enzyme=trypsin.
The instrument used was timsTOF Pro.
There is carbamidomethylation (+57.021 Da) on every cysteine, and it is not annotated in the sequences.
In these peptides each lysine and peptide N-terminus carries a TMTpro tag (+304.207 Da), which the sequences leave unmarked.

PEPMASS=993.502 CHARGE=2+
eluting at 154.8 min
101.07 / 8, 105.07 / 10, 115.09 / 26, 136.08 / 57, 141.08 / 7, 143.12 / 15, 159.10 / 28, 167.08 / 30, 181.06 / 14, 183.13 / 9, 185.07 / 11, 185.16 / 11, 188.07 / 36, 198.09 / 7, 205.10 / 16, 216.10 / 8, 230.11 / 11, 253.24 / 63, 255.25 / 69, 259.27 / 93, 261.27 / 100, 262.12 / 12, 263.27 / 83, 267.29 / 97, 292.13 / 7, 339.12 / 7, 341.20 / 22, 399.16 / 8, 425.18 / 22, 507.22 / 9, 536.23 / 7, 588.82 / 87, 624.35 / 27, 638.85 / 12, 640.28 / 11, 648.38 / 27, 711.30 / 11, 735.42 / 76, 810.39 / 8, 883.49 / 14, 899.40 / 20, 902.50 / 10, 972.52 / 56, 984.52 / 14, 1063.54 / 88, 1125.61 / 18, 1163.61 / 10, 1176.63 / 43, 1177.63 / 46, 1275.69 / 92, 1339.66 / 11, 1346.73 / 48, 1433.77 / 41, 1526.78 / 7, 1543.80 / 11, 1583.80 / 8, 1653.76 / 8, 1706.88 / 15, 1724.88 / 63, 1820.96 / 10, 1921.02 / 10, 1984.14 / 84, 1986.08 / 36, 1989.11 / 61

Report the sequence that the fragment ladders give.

Precursor (2+) at m/z 993.502: neutral mass 1984.989 Da.

Take water plus a proton (19.018) as the start and read the y series from the C-terminus:
y1 205.10: +186.08 = W
y2 262.12: +57.02 = G
y3 425.18: +163.06 = Y
y5 640.28: +215.10 = possibly N + T, or Q + S (order not shown)
y6 711.30: +71.02 = A
y7 810.39: +99.09 = V
Subtract the last y ion from the whole peptide (MH+): 1175.61 = an unread stretch

The b-ion series, read from the N-terminus, with a start of 1.007 (one proton):
b(n) 648.38: +647.37 = an unread stretch
b(n) 735.42: +87.04 = S
b(n) 1063.54: +328.12 = an unread stretch
b(n) 1176.63: +113.09 = L/I
b(n) 1275.69: +99.06 = V
b(n) 1346.73: +71.04 = A
b(n) 1433.77: +87.04 = S
b(n) 1724.88: +291.11 = possibly Q + Y (order not shown)
Delta (MH+ - H2O - last b): 243.11 = possibly G + W (order not shown)

From b 1433.77, y 425.18 and the neutral mass: 128.05 = Q

Result: [gap 647.37]S[gap 328.12]LVASQYGW, incomplete where a mass is shown. Leu and Ile weigh the same, so both are written L.

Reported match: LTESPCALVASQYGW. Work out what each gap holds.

- [+304.2071]-LTE: calculated 647.381, observed 647.37
- PC[+57.0215]A: calculated 328.121, observed 328.12
Its calculated mass is 1984.989 Da, and the precursor gives 1984.989.

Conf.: high, 99%
Peak annotations: 1275.69 (b9), 1063.54 (b7), 735.42 (b4), 1724.88 (b13), 136.08 (immonium Y), 1346.73 (b10), 1177.63 (b8 isotope), 1176.63 (b8), 1433.77 (b11), 648.38 (b3), 425.18 (y3), 205.10 (y1), 1706.88 (b13-H2O), 984.52 (precursor-H2O++), 262.12 (y2), 1543.80 (b12-H2O), 711.30 (y6), 640.28 (y5), 101.07 (immonium Q), 810.39 (y7)